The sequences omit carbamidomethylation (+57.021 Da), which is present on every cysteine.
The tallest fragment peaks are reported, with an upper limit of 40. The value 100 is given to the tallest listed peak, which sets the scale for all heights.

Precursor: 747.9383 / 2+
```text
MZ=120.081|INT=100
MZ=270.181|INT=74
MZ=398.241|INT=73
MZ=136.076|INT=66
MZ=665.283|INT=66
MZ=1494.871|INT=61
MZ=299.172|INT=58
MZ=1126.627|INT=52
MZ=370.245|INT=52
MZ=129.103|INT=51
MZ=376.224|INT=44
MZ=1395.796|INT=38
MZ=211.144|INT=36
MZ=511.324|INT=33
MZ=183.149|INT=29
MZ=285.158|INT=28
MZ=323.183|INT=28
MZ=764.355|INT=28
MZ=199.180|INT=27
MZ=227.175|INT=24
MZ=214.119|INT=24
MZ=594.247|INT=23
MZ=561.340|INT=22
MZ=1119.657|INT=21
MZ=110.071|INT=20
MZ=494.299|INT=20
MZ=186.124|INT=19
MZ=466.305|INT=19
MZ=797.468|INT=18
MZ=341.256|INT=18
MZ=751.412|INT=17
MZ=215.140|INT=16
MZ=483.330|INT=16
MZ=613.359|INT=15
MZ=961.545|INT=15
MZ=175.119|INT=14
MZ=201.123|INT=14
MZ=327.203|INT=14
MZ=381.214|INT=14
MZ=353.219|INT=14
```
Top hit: VGLVSELVHGKPLF
Estimated probability: 80%
Precursor neutral mass: 1493.862 Da
Matched peaks: y3 at 376.224 | y5 at 561.340 | y10 at 1126.627 | y11^2 at 613.359 | y13 at 1395.796 | b3 at 270.181 | b8 at 797.468 | b11 at 1119.657 | a2 at 129.103 | parent at 1494.871 | HGK internal at 323.183 | imm H at 110.071 | imm F at 120.081

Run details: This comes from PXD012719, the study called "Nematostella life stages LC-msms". The sample was prepared from Nematostella vectensis. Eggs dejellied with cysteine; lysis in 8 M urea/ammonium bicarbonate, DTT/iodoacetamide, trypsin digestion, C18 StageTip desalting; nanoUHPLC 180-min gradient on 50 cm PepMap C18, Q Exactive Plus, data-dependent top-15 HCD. Digested with trypsin. Fragment m/z values are singly charged equivalents where a charge could be assigned, and as recorded otherwise.